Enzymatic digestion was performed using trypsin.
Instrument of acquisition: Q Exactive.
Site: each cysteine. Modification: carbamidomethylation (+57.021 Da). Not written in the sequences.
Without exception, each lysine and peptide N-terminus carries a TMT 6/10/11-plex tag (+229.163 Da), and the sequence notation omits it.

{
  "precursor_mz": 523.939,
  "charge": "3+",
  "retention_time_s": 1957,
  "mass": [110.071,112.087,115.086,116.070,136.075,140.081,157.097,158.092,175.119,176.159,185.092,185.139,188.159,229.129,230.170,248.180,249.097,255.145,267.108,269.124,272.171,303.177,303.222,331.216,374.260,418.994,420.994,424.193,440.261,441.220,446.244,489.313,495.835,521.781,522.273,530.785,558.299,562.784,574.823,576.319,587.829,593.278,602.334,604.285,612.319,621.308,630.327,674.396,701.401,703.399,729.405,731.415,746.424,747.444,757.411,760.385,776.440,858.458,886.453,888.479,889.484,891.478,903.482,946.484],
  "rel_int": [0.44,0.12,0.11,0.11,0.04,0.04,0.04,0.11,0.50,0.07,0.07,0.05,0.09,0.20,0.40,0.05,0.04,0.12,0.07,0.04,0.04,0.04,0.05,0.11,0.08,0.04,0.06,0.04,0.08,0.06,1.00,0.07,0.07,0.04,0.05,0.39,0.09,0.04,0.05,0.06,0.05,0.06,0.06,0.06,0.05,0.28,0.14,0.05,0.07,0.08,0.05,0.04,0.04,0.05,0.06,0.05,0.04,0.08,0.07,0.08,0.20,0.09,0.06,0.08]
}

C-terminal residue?
It is arginine (R).

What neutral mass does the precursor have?
By the relation M = (m/z − 1.00728) × 3, M is 1568.795 Da.

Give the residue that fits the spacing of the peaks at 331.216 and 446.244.
The residue matching the gap of 115.028 is aspartate (D), residue mass 115.027.

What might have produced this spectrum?
1. TDPSVRPM[+15.9949]HER, very strong

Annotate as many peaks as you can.
- 110.071: Imm-H
- 112.087: Imm-R-NH3
- 158.092: y1-NH3
- 175.119: y1
- 230.170: tag ion
- 303.222: a1
- 331.216: b1
- 424.193: y3-NH3
- 440.261: internal PSVR
- 441.220: y3
- 446.244: b2
- 530.785: y9-CH4SO(2+)
- 562.784: y9(2+)
- 602.334: a4
- 612.319: b4-H2O
- 621.308: y5-CH4SO
- 630.327: b4